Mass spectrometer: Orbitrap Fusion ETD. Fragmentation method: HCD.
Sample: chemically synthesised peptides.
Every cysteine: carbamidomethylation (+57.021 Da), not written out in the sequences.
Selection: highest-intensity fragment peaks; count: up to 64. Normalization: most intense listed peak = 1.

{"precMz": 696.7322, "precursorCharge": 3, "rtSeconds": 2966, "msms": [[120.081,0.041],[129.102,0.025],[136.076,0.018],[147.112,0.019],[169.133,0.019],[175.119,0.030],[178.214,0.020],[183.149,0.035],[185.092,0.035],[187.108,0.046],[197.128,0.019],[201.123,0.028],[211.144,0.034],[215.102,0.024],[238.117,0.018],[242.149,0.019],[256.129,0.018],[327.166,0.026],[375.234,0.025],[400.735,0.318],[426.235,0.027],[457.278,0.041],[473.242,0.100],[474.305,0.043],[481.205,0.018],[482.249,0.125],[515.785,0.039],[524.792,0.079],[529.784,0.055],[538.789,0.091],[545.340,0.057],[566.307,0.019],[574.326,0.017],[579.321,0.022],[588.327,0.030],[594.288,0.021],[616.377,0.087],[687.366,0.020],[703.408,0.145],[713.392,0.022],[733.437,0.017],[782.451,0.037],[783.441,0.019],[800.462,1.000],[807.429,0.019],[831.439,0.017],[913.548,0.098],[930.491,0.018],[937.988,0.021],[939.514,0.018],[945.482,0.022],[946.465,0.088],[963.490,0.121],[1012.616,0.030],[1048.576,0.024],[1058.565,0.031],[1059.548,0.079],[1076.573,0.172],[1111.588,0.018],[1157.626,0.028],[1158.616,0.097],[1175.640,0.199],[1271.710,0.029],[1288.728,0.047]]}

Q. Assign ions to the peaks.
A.
mz,ion
175.12,y1
375.23,y3
474.31,y4
545.34,y5
616.38,y6
703.41,y7
800.46,y8
400.74,y8^2
913.55,y9
457.28,y9^2
1012.62,y10
242.15,b2
733.44,b6
963.49,b8
482.25,b8^2
1076.57,b9
538.79,b9^2
1175.64,b10
588.33,b10^2
1288.73,b11
782.45,y8-H2O
783.44,y8-NH3
831.44,b7-NH3
945.48,b8-H2O
946.47,b8-NH3
473.24,b8-H2O^2
1058.57,b9-H2O
1059.55,b9-NH3
529.78,b9-H2O^2
1157.63,b10-H2O
1158.62,b10-NH3
579.32,b10-H2O^2
1271.71,b11-NH3
1048.58,a9
183.15,internal IP-CO
185.09,internal PS
201.12,internal IS
211.14,internal IP
238.12,internal PSA-H2O
256.13,internal PSA
327.17,internal PSAA
426.24,internal PSAAV
481.21,internal HLDD

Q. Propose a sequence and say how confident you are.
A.
* QLQIHLDDIVIPSAAVISR [0.99]

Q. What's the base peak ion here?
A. m/z 800.462 is assigned as y8, that is, the last 8 residues (PSAAVISR), charge 1+.

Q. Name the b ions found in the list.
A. b2, b6, b8, b9, b10 and b11.

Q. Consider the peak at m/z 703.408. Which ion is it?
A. It is y7 at m/z 703.408: the last 7 residues (SAAVISR), charge 1+.